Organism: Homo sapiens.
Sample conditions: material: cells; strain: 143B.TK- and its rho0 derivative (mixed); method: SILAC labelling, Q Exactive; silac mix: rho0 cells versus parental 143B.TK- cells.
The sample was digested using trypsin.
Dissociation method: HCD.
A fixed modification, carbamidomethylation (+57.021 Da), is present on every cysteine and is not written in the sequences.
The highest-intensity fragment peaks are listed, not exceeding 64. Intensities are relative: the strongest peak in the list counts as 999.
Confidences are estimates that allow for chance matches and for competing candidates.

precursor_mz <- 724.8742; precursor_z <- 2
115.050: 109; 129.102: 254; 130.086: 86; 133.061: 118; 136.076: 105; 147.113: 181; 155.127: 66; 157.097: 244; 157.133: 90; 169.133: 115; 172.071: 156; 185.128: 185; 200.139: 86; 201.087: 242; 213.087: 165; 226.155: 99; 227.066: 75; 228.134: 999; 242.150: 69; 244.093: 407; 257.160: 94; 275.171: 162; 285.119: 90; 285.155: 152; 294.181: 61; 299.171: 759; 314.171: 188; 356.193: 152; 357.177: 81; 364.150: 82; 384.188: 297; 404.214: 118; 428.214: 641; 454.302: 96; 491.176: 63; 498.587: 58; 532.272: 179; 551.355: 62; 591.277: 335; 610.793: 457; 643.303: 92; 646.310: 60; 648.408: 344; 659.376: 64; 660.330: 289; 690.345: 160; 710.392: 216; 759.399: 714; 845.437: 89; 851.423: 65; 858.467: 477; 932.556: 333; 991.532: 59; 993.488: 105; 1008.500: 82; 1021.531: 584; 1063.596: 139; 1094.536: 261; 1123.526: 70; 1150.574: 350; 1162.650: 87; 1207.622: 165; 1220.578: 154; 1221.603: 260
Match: [Carbamyl]-ALAEYVVQQEGAK, very strong
Modified residues: carbamylation on the N-terminus
Chemical formula: C63H101N17O22
Intensity explained: 60%
Organism: Homo sapiens
Precursor neutral mass: 1447.734 Da
Fragment assignments:
115.050: 109 = b1; 129.102: 254 = y1-H2O; 130.086: 86 = y1-NH3; 133.061: 118 = ?; 136.076: 105 = Imm-Y; 147.113: 181 = y1; 155.127: 66 = ?; 157.097: 244 = ?; 157.133: 90 = internal-LA-CO; 169.133: 115 = ?; 172.071: 156 = ?; 185.128: 185 = internal-LA; 200.139: 86 = a2; 201.087: 242 = internal-AE; 213.087: 165 = ?; 226.155: 99 = ?; 227.066: 75 = ?; 228.134: 999 = b2; 242.150: 69 = ?; 244.093: 407 = ?; 257.160: 94 = y3-H2O; 275.171: 162 = y3; 285.119: 90 = ?; 285.155: 152 = ?; 294.181: 61 = ?; 299.171: 759 = b3; 314.171: 188 = internal-LAE; 356.193: 152 = internal-VQQ; 357.177: 81 = ?; 364.150: 82 = internal-AEY; 384.188: 297 = ?; 404.214: 118 = y4; 428.214: 641 = b4; 454.302: 96 = ?; 491.176: 63 = ?; 498.587: 58 = ?; 532.272: 179 = y5; 551.355: 62 = ?; 591.277: 335 = b5; 610.793: 457 = ?; 643.303: 92 = y6-NH3; 646.310: 60 = ?; 648.408: 344 = ?; 659.376: 64 = ?; 660.330: 289 = y6; 690.345: 160 = b6; 710.392: 216 = ?; 759.399: 714 = y7; 845.437: 89 = ?; 851.423: 65 = ?; 858.467: 477 = y8; 932.556: 333 = ?; 991.532: 59 = ?; 993.488: 105 = ?; 1008.500: 82 = ?; 1021.531: 584 = y9; 1063.596: 139 = ?; 1094.536: 261 = ?; 1123.526: 70 = ?; 1150.574: 350 = y10; 1162.650: 87 = ?; 1207.622: 165 = ?; 1220.578: 154 = ?; 1221.603: 260 = y11